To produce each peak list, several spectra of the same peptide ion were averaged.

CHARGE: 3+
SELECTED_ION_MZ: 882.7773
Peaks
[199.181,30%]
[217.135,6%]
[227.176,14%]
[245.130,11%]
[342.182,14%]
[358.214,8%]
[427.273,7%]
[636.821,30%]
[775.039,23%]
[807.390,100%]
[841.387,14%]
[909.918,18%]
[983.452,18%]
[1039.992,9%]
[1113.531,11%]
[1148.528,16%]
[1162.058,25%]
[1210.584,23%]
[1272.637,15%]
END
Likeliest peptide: ILPPFLFHYMDGGAYSEYTLRR
Match confidence: good
Modified residues: none
Chemical formula: C125H180N30O32S
Monoisotopic mass: 2645.3101 Da
Intensity explained: 94%
Taxon: Escherichia coli
Order not shown by the fragments: Y9-D11, G12-R22
What each peak is:
| m/z | ion |
|---|---|
| 199.181 | a2 |
| 217.135 | int(PF-CO) |
| 227.176 | b2 |
| 245.130 | int(PF) |
| 342.182 | int(PPF) |
| 358.214 | int(PFL) |
| 636.821 | y11²⁺ |
| 775.039 | y19³⁺ |
| 807.390 | y20³⁺ |
| 841.387 | y14²⁺ |
| 909.918 | y15²⁺ |
| 983.452 | y16²⁺ |
| 1039.992 | y17²⁺ |
| 1113.531 | y18²⁺ |
| 1162.058 | y19²⁺ |
| 1210.584 | y20²⁺ |
| 1272.637 | y11 |

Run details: Organism(s): Escherichia coli. Frag. method: HCD.